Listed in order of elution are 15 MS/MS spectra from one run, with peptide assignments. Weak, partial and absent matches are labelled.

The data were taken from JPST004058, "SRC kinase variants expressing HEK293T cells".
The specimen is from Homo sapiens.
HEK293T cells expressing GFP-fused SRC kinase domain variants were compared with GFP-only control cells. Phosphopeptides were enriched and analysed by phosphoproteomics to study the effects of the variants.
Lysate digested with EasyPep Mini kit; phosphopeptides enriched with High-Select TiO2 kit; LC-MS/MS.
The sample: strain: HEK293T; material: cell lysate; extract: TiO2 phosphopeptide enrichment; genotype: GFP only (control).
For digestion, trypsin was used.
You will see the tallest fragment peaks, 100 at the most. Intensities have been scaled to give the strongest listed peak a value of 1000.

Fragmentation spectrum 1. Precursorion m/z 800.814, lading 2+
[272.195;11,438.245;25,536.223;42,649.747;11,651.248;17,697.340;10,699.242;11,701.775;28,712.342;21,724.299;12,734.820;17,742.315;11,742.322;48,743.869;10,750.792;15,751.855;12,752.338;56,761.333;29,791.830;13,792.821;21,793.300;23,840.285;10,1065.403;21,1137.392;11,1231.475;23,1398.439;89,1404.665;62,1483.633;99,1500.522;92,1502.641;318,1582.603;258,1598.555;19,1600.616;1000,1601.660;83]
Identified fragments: 536.223 -> y4+; 761.333 -> y6+ +PQ; 840.285 -> b7+; 1065.403 -> b9+ +PQ; 438.245 -> y4-H3PO4+; 742.315 -> b7-H3PO4+; 1231.475 -> b11-H3PO4+; 1600.616 -> precursor+
Proposed sequence: ERDGQSS(ph)PQPS(ph)PR [moderate, 65%]; ERDGQS(ph)SPQPS(ph)PR [very low, 20%]
The doubt is over which residue is modified.
Observed mass: 1599.613 Da

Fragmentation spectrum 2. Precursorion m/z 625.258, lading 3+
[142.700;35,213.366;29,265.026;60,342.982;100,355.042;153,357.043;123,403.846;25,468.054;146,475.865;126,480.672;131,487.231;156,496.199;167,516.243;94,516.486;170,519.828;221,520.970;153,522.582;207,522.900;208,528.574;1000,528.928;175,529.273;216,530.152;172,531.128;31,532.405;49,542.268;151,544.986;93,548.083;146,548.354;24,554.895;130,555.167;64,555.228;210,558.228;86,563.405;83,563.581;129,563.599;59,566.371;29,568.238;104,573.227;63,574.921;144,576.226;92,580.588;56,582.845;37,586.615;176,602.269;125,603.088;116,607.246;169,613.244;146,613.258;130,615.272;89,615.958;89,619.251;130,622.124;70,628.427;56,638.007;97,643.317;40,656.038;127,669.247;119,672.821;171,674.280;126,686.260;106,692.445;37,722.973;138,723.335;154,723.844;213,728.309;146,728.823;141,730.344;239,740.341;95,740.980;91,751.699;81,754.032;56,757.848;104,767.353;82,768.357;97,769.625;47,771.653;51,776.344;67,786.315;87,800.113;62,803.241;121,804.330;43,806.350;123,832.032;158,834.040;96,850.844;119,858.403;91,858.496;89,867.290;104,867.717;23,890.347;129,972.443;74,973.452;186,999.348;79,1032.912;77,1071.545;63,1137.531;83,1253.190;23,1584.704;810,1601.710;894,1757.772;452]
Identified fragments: 542.268 -> y5+; 643.317 -> y6+ +T; 730.344 -> y7+ +S; 858.403 -> y8+ +Q; 972.443 -> y10+ +GG; 672.821 -> y14++; 723.335 -> y15++ +T; 530.152 -> b5+; 803.241 -> b8+ +GSE; 757.848 -> y16-H2O++; 1601.710 -> y17-H2O+; 576.226 -> b7-H3PO4+; 804.330 -> b9-H3PO4+; 619.251 -> precursor-H2O+++
Proposed sequence: S(ph)SSSTGSEVGGQSTGSNHK [low, 50%]; SSSS(ph)TGSEVGGQSTGSNHK [very low, 35%]; SS(ph)SSTGSEVGGQSTGSNHK [very low, 5%]
The doubt is over which residue is modified.
Observed mass: 1872.752 Da

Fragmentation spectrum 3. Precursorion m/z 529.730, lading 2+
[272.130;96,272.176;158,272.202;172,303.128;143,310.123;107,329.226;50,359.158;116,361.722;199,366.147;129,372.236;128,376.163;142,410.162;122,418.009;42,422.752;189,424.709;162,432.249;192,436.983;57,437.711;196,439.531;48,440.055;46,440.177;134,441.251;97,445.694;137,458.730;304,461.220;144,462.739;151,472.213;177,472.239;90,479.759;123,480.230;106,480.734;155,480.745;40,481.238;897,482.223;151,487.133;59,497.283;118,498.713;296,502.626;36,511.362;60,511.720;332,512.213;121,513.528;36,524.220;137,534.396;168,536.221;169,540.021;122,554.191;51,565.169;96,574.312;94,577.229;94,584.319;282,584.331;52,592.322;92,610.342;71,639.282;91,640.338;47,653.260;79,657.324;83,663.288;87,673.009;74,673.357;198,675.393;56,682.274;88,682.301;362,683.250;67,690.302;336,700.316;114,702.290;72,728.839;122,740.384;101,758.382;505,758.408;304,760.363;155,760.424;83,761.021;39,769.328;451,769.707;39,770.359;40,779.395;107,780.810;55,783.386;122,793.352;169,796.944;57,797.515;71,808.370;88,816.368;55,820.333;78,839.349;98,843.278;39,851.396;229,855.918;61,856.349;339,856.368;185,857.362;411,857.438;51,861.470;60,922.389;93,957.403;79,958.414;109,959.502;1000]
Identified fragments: 272.176 -> y2+ +PR; 682.301 -> y6+; 769.328 -> y7+ +S; 856.349 -> y8+ +S; 957.403 -> y9+ +T; 497.283 -> y5-H3PO4+; 584.319 -> y6-H3PO4+; 376.163 -> y7-H2O++; 758.382 -> y8-H3PO4+; 839.349 -> y8-NH3+; 272.130 -> b3-H2O+; 359.158 -> b4-H2O+; 480.745 -> precursor-H3PO4++
Proposed sequence: TTSSSGVS(ph)PR [very high, 98%]
Observed mass: 1057.445 Da

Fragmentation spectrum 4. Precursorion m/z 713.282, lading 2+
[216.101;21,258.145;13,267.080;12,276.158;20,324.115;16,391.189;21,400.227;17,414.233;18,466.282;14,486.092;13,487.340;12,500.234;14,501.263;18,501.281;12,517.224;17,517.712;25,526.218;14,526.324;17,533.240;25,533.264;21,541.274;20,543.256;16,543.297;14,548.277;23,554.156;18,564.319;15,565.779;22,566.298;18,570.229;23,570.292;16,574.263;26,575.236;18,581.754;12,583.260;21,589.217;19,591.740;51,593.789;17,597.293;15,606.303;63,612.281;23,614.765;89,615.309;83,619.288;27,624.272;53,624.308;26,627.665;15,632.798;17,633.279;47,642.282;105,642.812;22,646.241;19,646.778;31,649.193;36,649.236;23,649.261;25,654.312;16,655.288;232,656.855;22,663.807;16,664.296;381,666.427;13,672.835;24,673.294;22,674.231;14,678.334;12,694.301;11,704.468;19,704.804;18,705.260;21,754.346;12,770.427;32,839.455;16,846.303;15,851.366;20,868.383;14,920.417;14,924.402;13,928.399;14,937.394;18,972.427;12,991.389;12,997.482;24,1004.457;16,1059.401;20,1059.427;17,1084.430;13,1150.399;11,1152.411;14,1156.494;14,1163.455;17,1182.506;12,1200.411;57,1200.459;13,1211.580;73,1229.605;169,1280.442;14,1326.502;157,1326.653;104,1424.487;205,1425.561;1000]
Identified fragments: 276.158 -> y2+ +EK; 391.189 -> y3+ +D; 1200.411 -> y10+; 649.236 -> y11++ +P; 414.233 -> b4+; 501.263 -> b5+ +S; 868.383 -> b8+ +S(ph)VT; 1150.399 -> b10+ +S(ph)D; 258.145 -> y2-H2O+; 1280.442 -> y11-NH3+; 570.292 -> b6-H3PO4+; 851.366 -> b8-NH3+; 937.394 -> b9-H3PO4+; 664.296 -> precursor-H3PO4++; 1425.561 -> precursor+
Proposed sequence: KPSTSS(ph)VTS(ph)DEK [low, 60%]; KPSTS(ph)SVTS(ph)DEK [very low, 10%]; KPSTSSVT(ph)S(ph)DEK [very low, 5%]
The doubt is over which residue is modified.
Observed mass: 1424.549 Da

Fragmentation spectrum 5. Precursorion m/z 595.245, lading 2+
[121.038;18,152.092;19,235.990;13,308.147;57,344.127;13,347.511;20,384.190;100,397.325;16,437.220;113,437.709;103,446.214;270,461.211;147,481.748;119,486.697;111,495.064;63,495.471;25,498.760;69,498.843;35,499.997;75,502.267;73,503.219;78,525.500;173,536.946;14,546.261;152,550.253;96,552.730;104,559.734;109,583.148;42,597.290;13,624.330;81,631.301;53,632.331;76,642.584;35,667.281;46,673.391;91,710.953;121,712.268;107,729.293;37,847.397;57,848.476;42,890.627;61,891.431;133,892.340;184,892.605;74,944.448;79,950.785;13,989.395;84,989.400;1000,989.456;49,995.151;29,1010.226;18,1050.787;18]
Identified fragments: 729.293 -> y6+; 989.400 -> y8+ +PY; 559.734 -> y9++ +E; 461.211 -> b4+; 502.267 -> y5-H3PO4+; 712.268 -> y6-NH3+; 891.431 -> y8-H3PO4+; 446.214 -> y8-H3PO4++; 486.697 -> y8-NH3++; 546.261 -> precursor-H3PO4++
Proposed sequence: AEPYETS(ph)QGK [moderate, 65%]; AEPYET(ph)SQGK [very low, 35%]
The doubt is over which residue is modified.
Observed mass: 1188.475 Da

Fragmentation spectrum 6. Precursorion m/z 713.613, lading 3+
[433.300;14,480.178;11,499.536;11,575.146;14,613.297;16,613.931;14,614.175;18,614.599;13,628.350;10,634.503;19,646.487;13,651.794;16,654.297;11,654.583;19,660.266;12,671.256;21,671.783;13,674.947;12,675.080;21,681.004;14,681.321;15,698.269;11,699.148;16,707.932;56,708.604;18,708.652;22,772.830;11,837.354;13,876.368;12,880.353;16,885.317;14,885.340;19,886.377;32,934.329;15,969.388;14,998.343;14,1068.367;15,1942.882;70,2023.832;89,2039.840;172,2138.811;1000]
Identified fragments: 772.830 -> y11++; 837.354 -> y12++ +E; 969.388 -> y14++ +S(ph)P; 934.329 -> b14++; 885.340 -> b14-H3PO4++; 707.932 -> precursor-NH3+++; 2138.811 -> precursor+
Proposed sequence: NSS(ph)PEDRYEEQERS(ph)PR [moderate, 70%]; NS(ph)SPEDRYEEQERS(ph)PR [very low, 15%]; NSS(ph)PEDRY(ph)EEQERSPR [very low, 5%]
The doubt is over which residue is modified.
Observed mass: 2137.817 Da

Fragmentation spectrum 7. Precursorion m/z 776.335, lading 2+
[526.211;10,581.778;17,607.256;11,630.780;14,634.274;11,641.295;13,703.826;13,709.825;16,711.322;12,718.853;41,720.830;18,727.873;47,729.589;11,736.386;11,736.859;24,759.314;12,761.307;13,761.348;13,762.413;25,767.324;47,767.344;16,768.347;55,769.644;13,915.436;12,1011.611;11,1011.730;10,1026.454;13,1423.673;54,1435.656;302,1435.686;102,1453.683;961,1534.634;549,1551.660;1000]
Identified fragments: 526.211 -> y4+; 630.780 -> y10++; 1026.454 -> b8+; 581.778 -> y10-H3PO4++; 767.324 -> precursor-H2O++; 1551.660 -> precursor+
Proposed sequence: QYAENYTRPSS(ph)R [very low, 30%]; QYAENYTRPS(ph)SR [very low, 30%]
The doubt is over which residue is modified.
Observed mass: 1550.655 Da

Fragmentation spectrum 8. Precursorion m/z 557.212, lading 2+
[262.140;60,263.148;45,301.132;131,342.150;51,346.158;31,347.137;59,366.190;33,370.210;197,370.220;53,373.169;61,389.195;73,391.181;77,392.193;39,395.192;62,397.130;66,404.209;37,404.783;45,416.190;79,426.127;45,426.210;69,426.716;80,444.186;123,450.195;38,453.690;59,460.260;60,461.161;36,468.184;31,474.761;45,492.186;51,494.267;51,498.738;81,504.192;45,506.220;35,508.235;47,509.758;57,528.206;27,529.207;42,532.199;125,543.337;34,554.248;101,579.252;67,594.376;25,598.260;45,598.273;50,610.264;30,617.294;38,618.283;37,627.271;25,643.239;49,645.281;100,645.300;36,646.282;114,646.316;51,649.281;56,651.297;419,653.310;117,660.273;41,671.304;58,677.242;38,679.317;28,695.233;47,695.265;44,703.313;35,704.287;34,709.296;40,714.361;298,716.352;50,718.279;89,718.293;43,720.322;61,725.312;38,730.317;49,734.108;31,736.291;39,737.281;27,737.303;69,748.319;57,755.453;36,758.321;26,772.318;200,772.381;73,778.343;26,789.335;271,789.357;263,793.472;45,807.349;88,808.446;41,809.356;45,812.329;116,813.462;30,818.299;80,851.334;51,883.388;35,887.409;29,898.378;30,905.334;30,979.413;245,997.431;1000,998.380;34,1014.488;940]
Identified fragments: 262.140 -> y2+ +DK; 391.181 -> y3+ +E; 554.248 -> y4+ +Y; 651.297 -> y5+ +P; 818.299 -> y6+ +S(ph); 905.334 -> y7+ +S; 373.169 -> y3-H2O+; 720.322 -> y6-H3PO4+; 807.349 -> y7-H3PO4+
Proposed sequence: (pyro)-QPSS(ph)PYEDK [high, 90%]
Observed mass: 1112.409 Da

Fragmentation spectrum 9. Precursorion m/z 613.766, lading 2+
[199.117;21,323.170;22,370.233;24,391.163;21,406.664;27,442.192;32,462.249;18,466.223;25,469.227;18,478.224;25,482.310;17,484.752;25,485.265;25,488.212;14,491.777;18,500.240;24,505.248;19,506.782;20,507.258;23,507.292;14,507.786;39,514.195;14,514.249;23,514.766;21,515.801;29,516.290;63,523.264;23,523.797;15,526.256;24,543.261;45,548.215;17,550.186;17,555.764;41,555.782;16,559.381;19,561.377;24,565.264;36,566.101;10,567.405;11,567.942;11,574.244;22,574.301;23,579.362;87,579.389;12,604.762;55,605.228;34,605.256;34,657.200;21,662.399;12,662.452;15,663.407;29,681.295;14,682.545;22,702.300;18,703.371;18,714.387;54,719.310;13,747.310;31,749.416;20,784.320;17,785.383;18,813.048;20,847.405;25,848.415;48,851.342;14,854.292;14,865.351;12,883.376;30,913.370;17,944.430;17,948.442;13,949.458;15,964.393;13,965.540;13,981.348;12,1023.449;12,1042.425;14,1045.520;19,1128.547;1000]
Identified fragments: 482.310 -> y4+; 579.362 -> y5+ +P; 847.405 -> y7+ +ST(ph); 948.442 -> y8+ +T; 1045.520 -> y9+ +P; 523.264 -> y9++; 981.348 -> b8+; 662.399 -> y6-H3PO4+; 749.416 -> y7-H3PO4+; 466.223 -> y8-NH3++; 514.249 -> y9-H2O++; 550.186 -> b5-H3PO4+; 883.376 -> b8-H3PO4+; 442.192 -> b8-H3PO4++; 604.762 -> precursor-H2O++; 605.256 -> precursor-NH3++
Proposed sequence: T(ph)PTST(ph)PVHVK [moderate, 70%]; T(ph)PTS(ph)TPVHVK [very low, 25%]
The doubt is over which residue is modified.
Observed mass: 1225.517 Da

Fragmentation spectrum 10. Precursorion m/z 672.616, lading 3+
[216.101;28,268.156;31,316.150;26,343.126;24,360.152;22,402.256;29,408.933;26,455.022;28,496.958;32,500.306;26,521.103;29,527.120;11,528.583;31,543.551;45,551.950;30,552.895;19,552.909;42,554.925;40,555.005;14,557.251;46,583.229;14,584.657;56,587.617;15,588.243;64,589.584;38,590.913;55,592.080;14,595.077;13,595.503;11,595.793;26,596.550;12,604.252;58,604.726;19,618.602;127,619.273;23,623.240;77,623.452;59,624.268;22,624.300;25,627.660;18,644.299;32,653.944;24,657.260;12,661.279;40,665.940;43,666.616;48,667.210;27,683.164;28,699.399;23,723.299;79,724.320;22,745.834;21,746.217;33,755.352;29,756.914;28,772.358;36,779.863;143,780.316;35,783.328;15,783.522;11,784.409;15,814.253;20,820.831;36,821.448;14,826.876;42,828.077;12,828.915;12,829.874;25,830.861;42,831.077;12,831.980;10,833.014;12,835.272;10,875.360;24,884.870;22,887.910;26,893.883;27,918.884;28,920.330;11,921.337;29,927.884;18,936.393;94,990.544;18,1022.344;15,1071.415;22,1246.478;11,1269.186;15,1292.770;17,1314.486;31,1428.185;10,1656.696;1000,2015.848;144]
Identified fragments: 624.300 -> y5+; 920.330 -> y7+ +S(ph)E; 623.240 -> y10++ +TSH; 723.299 -> y12++ +LS; 780.316 -> y13++ +N; 1656.696 -> y14+ +P; 936.393 -> y16++ +SQ; 360.152 -> b4+; 1314.486 -> y11-H2O+; 779.863 -> y14-H3PO4++; 927.884 -> y16-NH3++; 343.126 -> b4-NH3+; 1246.478 -> b12-NH3+; 666.616 -> precursor-H2O+++
Proposed sequence: GSSQPNLSTSHS(ph)EQEYGK [moderate, 70%]; GSSQPNLSTS(ph)HSEQEYGK [very low, 10%]
The doubt is over which residue is modified.
Observed mass: 2014.826 Da

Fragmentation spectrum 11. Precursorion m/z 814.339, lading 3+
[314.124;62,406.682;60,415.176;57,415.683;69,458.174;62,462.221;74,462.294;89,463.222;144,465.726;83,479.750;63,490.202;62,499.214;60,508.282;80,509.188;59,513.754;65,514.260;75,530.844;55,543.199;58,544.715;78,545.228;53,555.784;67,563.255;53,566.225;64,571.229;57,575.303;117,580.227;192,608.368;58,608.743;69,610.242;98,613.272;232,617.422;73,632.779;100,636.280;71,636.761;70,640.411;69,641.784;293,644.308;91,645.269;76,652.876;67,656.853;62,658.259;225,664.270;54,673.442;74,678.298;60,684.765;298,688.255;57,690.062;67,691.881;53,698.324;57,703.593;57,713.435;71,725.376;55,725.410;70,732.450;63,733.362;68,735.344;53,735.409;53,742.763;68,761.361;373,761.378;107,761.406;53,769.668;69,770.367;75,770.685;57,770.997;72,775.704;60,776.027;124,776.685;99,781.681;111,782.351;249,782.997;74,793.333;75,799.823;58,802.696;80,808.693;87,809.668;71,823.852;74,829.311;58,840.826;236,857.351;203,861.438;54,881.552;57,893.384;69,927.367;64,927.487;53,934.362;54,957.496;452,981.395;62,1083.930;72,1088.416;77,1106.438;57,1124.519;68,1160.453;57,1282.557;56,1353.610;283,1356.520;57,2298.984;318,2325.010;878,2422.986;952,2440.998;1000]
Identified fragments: 462.221 -> y4+; 575.303 -> y5+ +I; 761.361 -> y7+ +GE; 957.496 -> y9+ +PV; 613.272 -> y11++ +TS(ph); 1282.557 -> y12+ +G; 641.784 -> y12++; 1353.610 -> y13+ +A; 857.351 -> b7+; 509.188 -> b8++ +C(cam); 1088.416 -> b9+ +A; 544.715 -> b9++; 580.227 -> b10++ +A; 608.743 -> b11++ +G; 742.763 -> b13++ +TS(ph); 840.826 -> b15++ +PV; 513.754 -> y10-H3PO4++; 632.779 -> y12-H2O++; 571.229 -> b10-H2O++; 981.395 -> b18-H2O++; 781.681 -> precursor-H3PO4+++; 2440.998 -> precursor+; 514.260 -> y10-H3PO4++ 13C
Proposed sequence: EM(ox)EHNTVC(cam)AAGTS(ph)PVGEIGEEK [high, 85%]; EM(ox)EHNTVC(cam)AAGT(ph)SPVGEIGEEK [very low, 5%]
The doubt is over which residue is modified.
Observed mass: 2439.995 Da

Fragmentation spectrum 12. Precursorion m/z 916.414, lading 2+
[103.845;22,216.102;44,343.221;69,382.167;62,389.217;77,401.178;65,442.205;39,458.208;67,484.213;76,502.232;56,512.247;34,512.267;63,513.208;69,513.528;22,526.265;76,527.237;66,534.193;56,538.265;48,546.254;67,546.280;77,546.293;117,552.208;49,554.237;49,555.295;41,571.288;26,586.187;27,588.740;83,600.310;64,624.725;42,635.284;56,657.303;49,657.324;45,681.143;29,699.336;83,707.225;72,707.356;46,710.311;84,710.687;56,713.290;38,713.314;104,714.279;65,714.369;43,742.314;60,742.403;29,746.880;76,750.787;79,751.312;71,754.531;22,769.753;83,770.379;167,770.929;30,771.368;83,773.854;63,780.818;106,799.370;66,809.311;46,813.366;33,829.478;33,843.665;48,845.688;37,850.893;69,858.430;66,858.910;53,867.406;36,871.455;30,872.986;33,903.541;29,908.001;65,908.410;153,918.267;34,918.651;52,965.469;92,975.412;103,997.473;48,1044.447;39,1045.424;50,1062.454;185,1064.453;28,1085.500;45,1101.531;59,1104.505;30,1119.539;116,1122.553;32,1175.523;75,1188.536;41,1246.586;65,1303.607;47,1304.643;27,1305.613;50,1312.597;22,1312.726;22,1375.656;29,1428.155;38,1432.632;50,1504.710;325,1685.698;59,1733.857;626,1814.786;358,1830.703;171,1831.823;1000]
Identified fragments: 546.293 -> y5+; 713.290 -> y6+ +S(ph); 975.412 -> y8+ +YV; 1062.454 -> y9+ +S; 1175.523 -> y10+ +L; 1246.586 -> y11+ +A; 1303.607 -> y12+ +G; 216.102 -> b2+ +SQ; 401.178 -> b4+ +AN; 458.208 -> b5+ +G; 657.303 -> b8+ +AGA; 770.379 -> b9+ +L; 1119.539 -> b12+ +SYV; 1685.698 -> b17+; 714.369 -> y7-H3PO4+; 1044.447 -> y9-H2O+; 1045.424 -> y9-NH3+; 1101.531 -> b12-H2O+; 1831.823 -> precursor+
Proposed sequence: SQANGAGALSYVS(ph)PNTSK [high, 90%]; SQANGAGALSYVSPNTS(ph)K [very low, 5%]
The doubt is over which residue is modified.
Observed mass: 1830.813 Da

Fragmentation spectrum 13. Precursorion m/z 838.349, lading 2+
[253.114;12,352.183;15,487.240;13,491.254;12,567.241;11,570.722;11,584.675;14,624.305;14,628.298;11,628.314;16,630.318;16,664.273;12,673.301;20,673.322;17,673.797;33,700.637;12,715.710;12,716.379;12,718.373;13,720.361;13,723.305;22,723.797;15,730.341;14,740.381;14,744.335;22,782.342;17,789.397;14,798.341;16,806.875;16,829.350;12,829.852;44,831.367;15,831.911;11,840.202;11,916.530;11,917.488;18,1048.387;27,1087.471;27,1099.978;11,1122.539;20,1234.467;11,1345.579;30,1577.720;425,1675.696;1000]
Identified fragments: 1048.387 -> y8+; 723.305 -> y11++ +FLH; 491.254 -> b4+; 628.314 -> b5+ +H; 1087.471 -> y9-H3PO4+; 829.350 -> precursor-H2O++; 1675.696 -> precursor+
Proposed sequence: TEFLHS(ph)QNSLS(ph)PR [low, 60%]; TEFLHSQNS(ph)LS(ph)PR [very low, 20%]; TEFLHS(ph)QNS(ph)LSPR [very low, 10%]
The doubt is over which residue is modified.
Observed mass: 1674.683 Da

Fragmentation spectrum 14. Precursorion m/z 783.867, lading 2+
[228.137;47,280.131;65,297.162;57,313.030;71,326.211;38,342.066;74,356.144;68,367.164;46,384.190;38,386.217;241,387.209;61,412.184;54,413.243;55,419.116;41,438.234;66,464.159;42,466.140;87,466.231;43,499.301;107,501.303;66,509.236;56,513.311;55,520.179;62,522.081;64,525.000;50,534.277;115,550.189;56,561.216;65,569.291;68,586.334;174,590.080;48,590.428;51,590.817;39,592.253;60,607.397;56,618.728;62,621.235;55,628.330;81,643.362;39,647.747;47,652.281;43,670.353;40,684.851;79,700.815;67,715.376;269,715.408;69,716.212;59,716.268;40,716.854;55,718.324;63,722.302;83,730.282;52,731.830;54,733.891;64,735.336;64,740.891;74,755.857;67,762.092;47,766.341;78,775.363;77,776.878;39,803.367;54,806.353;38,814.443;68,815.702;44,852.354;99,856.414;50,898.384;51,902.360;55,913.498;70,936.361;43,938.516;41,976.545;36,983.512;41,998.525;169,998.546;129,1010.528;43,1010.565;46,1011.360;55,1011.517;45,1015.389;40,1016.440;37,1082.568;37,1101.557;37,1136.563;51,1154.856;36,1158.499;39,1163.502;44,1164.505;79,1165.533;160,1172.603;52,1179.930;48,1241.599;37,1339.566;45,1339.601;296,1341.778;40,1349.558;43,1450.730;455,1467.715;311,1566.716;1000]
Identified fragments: 386.217 -> y4+; 499.301 -> y5+ +L; 586.334 -> y6+ +S; 715.376 -> y7+ +E; 814.443 -> y8+ +V; 998.525 -> y10+ +PS; 1165.533 -> y11+ +S(ph); 1339.601 -> y13+ +SS; 228.137 -> b2+ +NI; 852.354 -> b8+; 534.277 -> y11-H3PO4++; 718.324 -> y14-NH3++; 297.162 -> b3-H2O+; 384.190 -> b4-H2O+; 1163.502 -> b11-H2O+; 775.363 -> precursor-NH3++; 1566.716 -> precursor+
Proposed sequence: NISSS(ph)PSVESLPGGR [high, 90%]; NIS(ph)SSPSVESLPGGR [very low, 5%]
The doubt is over which residue is modified.
Observed mass: 1565.719 Da

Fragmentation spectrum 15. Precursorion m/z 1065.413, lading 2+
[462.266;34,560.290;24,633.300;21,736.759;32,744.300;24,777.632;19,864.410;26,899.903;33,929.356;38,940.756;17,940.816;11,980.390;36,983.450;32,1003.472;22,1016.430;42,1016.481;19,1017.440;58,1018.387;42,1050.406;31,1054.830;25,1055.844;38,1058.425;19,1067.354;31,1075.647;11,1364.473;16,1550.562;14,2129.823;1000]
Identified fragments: 462.266 -> y4+; 744.300 -> y6+ +S(ph)D; 633.300 -> b5+; 1003.472 -> b8+ +PWS; 929.356 -> b16-H3PO4++; 1016.430 -> precursor-H3PO4++; 2129.823 -> precursor+
Proposed sequence: YSEPRPWSS(ph)TDS(ph)DSSLR [low, 45%]; YSEPRPWSST(ph)DS(ph)DSSLR [very low, 20%]; YSEPRPWS(ph)STDS(ph)DSSLR [very low, 5%]
The doubt is over which residue is modified.
Observed mass: 2128.811 Da